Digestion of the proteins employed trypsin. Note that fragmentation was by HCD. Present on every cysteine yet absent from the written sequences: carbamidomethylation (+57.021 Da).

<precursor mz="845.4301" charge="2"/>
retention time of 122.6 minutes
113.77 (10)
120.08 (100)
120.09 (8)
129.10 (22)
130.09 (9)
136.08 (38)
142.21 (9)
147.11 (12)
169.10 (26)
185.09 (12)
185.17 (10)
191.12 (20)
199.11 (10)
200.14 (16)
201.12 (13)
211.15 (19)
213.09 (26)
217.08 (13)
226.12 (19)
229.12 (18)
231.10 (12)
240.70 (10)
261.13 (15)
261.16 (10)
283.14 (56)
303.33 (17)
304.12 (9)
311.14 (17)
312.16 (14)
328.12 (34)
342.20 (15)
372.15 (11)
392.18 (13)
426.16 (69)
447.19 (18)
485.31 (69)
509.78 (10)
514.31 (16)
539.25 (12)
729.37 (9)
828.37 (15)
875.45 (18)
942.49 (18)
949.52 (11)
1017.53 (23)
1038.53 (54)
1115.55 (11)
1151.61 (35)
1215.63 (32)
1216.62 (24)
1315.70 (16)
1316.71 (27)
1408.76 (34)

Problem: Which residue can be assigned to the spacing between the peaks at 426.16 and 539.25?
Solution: The peaks are 113.09 apart, matching leucine or isoleucine (L/I) with residue mass 113.08.

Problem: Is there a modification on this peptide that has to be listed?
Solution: No reportable modification.

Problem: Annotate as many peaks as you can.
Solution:
mz,ion
120.08,imm F
129.10,y1-H2O+
130.09,y1-NH3+
136.08,imm Y
147.11,y1+
201.12,internal-DL-CO
226.12,internal-PQ
229.12,internal-DL
283.14,a2+
311.14,b2+
342.20,internal-DLL
392.18,internal-YDL
426.16,b3+
485.31,y4+
539.25,b4+
875.45,y7+
1038.53,y8+
1151.61,y9+

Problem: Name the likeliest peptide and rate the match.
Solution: FYDLLYENFPQIK (confident, 99%)

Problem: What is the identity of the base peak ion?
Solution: m/z 120.08, ion imm F, the immonium ion of phenylalanine.

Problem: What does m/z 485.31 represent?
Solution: The ion y4+ accounts for m/z 485.31: the last 4 residues (PQIK), charge 1+.